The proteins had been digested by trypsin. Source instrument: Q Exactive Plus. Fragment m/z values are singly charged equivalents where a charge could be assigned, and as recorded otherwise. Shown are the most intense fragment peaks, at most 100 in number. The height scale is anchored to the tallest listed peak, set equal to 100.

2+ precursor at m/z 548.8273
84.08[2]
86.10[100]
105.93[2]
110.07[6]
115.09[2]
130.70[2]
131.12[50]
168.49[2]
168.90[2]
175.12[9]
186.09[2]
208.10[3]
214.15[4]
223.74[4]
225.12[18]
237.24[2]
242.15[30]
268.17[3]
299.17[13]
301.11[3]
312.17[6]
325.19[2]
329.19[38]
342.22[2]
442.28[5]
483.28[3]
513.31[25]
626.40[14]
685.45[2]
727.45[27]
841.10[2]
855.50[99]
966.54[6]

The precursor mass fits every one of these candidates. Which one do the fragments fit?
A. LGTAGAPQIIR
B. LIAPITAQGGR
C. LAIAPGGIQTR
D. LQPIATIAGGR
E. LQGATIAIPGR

Answer: E (LQGATIAIPGR).

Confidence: 0.99
Peak identities: 86.10 imm(L/I) | 175.12 y1 | 186.09 int(QG) | 214.15 a2 | 225.12 b2-NH3 | 242.15 b2 | 268.17 int(IPG) | 299.17 b3 | 312.17 y3-NH3 | 329.19 y3 | 442.28 y4 | 483.28 y10-H2O++ | 513.31 y5 | 626.40 y6 | 727.45 y7 | 855.50 y9 | 966.54 y10-NH3